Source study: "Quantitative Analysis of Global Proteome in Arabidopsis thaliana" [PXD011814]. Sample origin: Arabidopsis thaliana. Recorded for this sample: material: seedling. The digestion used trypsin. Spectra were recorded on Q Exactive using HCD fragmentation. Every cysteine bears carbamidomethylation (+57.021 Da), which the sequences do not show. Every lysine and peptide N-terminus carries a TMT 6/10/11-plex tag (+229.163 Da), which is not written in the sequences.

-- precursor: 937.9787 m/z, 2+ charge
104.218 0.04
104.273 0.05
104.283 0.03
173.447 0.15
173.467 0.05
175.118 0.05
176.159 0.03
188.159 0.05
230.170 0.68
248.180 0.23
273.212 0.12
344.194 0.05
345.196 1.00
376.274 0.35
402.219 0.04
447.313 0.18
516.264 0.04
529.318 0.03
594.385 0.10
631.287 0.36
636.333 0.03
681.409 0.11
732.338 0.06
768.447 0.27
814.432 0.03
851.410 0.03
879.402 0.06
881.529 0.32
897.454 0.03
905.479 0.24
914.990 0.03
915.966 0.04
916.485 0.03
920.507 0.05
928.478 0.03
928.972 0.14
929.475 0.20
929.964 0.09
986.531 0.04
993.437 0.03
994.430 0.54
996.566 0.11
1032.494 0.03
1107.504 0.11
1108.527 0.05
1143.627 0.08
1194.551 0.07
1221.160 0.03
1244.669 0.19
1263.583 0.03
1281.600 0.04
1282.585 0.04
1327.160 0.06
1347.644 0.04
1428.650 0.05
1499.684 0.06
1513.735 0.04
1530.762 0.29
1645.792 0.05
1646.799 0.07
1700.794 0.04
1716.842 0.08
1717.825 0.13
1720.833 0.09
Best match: N(deam)GNDTFDISSFAK
Certainty: 99%
Other candidates: none
Share of listed intensity explained: 70%
Cleavages seen: 12 of 12
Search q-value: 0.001
Neutral mass: 1873.943 Da
Assignments: [(230.170, "intact tag"), (345.196, "b1"), (376.274, "y1"), (402.219, "b2"), (447.313, "y2"), (516.264, "b3"), (594.385, "y3"), (631.287, "b4"), (681.409, "y4"), (732.338, "b5"), (768.447, "y5"), (851.410, "a6"), (879.402, "b6"), (881.529, "y6"), (928.972, "precursor-H2O 2+"), (929.475, "precursor-NH3 2+"), (994.430, "b7"), (996.566, "y7"), (1107.504, "b8"), (1143.627, "y8"), (1194.551, "b9"), (1244.669, "y9"), (1263.583, "b10-H2O"), (1428.650, "b11"), (1499.684, "b12"), (1513.735, "y12-NH3"), (1530.762, "y12")]